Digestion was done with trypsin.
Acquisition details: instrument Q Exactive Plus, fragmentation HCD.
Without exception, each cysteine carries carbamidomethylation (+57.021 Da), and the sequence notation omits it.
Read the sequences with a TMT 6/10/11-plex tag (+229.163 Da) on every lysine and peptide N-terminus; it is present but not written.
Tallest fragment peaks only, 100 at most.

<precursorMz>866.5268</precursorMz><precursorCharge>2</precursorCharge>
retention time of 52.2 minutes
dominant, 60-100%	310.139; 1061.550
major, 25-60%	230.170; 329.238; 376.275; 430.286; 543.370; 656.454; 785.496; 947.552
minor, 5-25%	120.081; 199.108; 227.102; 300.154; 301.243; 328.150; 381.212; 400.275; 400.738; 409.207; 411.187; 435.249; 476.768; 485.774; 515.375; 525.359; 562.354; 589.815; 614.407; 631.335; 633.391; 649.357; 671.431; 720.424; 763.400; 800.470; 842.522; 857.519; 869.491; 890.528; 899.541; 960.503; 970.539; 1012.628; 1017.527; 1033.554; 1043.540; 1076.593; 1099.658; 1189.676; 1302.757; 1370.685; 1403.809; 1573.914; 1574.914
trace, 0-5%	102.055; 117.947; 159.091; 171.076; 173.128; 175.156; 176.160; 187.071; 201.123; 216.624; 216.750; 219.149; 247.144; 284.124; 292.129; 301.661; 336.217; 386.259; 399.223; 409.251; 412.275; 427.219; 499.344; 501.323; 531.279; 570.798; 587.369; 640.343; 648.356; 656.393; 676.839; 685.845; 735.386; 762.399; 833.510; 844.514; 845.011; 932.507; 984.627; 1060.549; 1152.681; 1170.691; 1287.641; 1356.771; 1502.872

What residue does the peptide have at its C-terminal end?
Lysine, written K.

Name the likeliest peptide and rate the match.
VTILEGGISAWK
Assignment confidence: 99%
Could also be: n/a

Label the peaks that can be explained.
| m/z | ion |
|---|---|
| 102.055 | immonium E |
| 159.091 | immonium W |
| 230.170 | intact tag |
| 300.154 | internal-LEG |
| 301.243 | a1 |
| 329.238 | b1 |
| 376.275 | y1 |
| 412.275 | b2-H2O |
| 430.286 | b2 |
| 515.375 | a3 |
| 525.359 | b3-H2O |
| 543.370 | b3 |
| 562.354 | y2 |
| 633.391 | y3 |
| 656.454 | b4 |
| 720.424 | y4 |
| 785.496 | b5 |
| 833.510 | y5 |
| 842.522 | b6 |
| 857.519 | parent-H2O 2+ |
| 890.528 | y6 |
| 899.541 | b7 |
| 947.552 | y7 |
| 984.627 | a8 |
| 1012.628 | b8 |
| 1076.593 | y8 |
| 1099.658 | b9 |
| 1152.681 | b10-H2O |
| 1170.691 | b10 |
| 1189.676 | y9 |
| 1302.757 | y10 |
| 1356.771 | b11 |
| 1403.809 | y11 |

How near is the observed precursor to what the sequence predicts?
Compared with the calculated m/z (866.5241), the error amounts to +3.1 ppm.

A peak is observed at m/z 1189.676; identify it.
The peak at m/z 1189.676 is y9: the last 9 residues (LEGGISAWK), charge 1+.